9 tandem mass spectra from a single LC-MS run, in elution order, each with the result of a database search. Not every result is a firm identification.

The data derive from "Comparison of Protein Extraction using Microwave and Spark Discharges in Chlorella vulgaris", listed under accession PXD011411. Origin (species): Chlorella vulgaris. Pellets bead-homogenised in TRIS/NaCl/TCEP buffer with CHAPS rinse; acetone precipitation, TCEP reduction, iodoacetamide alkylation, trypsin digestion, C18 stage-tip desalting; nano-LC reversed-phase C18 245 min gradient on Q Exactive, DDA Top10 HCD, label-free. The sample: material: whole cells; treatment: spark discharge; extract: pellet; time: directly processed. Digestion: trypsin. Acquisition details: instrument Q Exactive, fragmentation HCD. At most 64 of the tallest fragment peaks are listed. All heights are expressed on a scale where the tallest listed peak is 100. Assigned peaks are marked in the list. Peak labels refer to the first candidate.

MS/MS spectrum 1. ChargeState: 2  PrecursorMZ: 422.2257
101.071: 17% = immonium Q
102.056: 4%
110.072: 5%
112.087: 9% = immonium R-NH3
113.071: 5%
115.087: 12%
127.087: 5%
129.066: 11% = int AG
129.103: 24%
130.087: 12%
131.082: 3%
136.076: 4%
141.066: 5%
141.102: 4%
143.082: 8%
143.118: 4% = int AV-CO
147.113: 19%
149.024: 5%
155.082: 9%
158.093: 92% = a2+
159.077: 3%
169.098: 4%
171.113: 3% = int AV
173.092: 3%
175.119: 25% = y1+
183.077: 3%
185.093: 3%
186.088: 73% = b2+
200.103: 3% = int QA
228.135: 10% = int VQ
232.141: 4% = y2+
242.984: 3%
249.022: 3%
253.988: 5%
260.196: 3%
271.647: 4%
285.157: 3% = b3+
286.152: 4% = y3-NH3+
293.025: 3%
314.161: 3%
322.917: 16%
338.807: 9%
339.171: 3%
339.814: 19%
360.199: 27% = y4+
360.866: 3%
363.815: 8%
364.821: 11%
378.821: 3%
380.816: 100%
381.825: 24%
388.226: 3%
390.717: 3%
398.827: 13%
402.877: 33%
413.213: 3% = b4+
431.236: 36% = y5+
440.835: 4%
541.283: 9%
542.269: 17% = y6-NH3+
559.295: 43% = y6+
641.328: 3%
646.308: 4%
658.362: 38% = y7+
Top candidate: [Carbamidomethyl]-GAVQAGAGR
ID confidence: 70%
Competing matches: none in contention

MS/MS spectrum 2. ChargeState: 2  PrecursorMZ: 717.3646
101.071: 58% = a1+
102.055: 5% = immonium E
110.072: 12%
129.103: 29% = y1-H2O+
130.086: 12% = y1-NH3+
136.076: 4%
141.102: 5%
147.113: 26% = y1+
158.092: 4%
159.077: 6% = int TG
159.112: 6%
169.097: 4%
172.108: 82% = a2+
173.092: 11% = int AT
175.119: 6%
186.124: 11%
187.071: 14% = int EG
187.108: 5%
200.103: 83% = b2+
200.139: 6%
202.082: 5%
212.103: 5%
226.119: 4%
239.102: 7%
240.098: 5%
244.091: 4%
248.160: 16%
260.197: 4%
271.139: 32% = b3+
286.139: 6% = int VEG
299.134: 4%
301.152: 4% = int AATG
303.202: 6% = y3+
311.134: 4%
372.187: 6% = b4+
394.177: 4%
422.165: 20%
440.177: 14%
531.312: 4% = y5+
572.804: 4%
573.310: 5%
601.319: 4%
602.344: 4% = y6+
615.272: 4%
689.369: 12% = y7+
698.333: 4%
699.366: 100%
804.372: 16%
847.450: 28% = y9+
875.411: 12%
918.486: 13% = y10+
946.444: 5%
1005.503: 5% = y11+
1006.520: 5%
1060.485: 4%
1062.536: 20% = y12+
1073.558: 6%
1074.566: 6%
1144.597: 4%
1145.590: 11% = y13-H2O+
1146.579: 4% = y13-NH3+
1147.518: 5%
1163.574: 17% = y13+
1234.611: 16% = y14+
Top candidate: [Carbamidomethyl]-AAATGSAGTSAVEGVK
ID confidence: 70%
Competing matches: none in contention

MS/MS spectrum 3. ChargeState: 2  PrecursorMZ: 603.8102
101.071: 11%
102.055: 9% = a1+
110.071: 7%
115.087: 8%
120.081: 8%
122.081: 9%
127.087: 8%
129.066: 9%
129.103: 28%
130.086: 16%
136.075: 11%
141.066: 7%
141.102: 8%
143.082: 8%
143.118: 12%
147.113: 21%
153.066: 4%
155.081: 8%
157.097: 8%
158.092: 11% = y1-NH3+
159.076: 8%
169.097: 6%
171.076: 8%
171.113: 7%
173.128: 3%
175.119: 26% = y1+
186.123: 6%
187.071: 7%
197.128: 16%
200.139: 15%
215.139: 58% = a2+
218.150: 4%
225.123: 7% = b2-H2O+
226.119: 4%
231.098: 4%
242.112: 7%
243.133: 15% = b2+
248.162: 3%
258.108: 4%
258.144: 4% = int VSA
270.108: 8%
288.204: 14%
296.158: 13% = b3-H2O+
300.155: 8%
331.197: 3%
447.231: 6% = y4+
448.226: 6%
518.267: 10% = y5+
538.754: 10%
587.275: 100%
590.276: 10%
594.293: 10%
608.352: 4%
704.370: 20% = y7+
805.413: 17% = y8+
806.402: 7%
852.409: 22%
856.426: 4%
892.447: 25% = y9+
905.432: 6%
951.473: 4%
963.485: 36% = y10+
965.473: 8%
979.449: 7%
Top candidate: EIASTVSASANR as its M+1 isotope
ID confidence: 99%
Competing matches: none in contention

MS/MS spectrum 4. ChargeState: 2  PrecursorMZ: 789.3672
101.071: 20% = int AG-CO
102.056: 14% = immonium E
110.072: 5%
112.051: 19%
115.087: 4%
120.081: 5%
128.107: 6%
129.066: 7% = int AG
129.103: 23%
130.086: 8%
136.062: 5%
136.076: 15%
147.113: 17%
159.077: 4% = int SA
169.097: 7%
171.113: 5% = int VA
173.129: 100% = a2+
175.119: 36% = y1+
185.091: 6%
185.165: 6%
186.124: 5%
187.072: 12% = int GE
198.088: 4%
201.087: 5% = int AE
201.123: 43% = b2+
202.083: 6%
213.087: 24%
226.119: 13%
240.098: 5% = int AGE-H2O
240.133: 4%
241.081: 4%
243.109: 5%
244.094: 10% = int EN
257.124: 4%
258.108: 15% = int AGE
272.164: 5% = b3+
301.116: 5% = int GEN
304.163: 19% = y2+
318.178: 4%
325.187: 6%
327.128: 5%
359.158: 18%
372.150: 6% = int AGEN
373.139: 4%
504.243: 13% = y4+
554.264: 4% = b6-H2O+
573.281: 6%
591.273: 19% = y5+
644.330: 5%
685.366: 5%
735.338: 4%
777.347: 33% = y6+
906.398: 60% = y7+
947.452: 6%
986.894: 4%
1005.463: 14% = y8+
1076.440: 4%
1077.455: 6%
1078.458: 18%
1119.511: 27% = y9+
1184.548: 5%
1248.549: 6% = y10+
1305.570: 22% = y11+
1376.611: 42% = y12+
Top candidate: TVAGENVEWSAEER as its M+1 isotope
ID confidence: 99%
Competing matches: none in contention

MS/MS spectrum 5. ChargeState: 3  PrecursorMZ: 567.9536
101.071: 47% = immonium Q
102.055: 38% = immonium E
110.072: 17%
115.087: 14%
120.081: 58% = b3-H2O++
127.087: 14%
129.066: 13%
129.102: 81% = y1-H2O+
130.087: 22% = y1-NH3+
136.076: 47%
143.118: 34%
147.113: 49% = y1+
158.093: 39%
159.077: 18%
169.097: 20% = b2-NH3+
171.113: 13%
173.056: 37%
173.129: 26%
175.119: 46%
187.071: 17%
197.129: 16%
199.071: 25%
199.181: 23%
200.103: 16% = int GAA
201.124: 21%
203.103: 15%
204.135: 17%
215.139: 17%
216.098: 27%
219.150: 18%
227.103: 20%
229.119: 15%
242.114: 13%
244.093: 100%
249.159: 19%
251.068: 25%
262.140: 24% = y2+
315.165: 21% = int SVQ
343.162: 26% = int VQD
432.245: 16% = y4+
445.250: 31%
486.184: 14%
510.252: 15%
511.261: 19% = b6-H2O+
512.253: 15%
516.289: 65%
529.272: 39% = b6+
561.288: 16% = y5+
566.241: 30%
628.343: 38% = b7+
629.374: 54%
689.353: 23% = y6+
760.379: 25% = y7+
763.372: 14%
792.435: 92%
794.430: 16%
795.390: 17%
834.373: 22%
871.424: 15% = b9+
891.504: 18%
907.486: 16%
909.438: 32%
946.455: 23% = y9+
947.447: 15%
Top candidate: KGAANSVQDAAQEAVDK
ID confidence: 99%
Competing matches: none in contention

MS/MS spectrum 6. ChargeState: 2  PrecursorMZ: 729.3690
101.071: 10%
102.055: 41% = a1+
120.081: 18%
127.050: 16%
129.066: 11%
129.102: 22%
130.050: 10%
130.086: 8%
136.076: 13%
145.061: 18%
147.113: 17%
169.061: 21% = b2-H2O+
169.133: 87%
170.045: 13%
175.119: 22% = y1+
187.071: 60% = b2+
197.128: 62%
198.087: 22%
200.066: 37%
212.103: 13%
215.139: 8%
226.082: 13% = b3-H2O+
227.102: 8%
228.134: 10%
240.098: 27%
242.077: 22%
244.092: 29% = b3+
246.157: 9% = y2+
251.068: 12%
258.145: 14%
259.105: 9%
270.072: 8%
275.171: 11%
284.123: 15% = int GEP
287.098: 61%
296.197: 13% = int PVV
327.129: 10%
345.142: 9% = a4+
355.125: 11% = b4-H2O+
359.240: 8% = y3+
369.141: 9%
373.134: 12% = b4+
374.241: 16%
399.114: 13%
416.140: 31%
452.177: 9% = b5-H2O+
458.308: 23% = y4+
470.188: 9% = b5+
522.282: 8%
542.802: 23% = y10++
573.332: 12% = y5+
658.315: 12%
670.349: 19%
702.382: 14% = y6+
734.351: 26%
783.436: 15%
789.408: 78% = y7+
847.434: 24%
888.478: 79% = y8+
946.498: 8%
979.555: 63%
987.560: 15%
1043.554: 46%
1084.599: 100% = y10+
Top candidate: EGGEPVVSEDVLAR as its M+1 isotope
ID confidence: 99%
Competing matches: none in contention

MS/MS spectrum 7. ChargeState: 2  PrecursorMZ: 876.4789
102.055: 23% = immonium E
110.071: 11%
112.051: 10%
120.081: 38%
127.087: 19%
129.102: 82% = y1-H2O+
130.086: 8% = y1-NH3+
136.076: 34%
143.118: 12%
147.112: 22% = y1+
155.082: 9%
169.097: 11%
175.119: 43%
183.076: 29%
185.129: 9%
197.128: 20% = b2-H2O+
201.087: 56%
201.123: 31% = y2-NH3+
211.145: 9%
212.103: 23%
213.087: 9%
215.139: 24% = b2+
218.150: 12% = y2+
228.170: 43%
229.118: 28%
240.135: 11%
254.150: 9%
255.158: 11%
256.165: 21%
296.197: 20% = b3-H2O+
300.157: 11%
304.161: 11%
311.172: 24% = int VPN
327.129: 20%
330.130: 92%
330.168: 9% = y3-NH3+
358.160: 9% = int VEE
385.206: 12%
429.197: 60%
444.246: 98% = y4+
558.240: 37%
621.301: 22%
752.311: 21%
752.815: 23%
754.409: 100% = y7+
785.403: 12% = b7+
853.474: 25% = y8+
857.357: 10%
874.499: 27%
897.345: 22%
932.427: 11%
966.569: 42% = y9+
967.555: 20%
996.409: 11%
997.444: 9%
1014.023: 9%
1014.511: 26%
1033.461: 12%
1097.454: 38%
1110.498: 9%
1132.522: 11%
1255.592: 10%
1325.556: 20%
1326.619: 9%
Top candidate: LTVEENVIVPNVPEAK as its M+1 isotope
ID confidence: 85%
Competing matches: none in contention

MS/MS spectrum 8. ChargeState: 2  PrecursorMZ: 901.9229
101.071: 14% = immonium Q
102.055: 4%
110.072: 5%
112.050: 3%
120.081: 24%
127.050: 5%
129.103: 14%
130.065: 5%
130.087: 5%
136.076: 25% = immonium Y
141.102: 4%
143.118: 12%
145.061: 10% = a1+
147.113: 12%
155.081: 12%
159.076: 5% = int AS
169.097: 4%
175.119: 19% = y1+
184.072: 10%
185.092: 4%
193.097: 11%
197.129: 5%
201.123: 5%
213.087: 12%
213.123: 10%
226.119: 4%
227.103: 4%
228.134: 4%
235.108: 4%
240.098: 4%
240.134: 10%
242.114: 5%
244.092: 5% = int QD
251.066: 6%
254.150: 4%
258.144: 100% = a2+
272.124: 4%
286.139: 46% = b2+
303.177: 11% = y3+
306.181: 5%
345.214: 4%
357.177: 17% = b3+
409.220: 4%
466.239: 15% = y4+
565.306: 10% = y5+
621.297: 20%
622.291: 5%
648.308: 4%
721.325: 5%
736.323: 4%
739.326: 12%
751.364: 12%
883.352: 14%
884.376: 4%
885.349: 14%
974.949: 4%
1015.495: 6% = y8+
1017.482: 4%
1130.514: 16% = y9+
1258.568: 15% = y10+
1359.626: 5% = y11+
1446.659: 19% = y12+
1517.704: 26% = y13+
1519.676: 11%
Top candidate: [Carbamidomethyl]-DIASTQDTYWVYGAR
ID confidence: 65%
Competing matches: D[Carbamidomethyl]IASTQDTYWVYGAR (10%)
Too few site-determining ions to place the modification firmly.

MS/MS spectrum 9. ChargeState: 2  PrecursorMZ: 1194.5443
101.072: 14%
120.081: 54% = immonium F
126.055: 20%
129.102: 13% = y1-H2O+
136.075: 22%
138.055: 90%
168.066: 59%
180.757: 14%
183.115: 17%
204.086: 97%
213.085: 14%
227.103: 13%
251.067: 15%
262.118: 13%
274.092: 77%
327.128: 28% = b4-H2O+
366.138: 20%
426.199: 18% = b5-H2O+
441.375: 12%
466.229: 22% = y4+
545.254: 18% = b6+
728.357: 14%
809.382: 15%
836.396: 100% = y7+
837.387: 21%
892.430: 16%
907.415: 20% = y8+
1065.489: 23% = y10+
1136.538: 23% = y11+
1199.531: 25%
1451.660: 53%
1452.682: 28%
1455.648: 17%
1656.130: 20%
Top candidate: GDATVTFEDPFAAASAPSWFDGK as its M+1 isotope
ID confidence: 90%
Competing matches: none in contention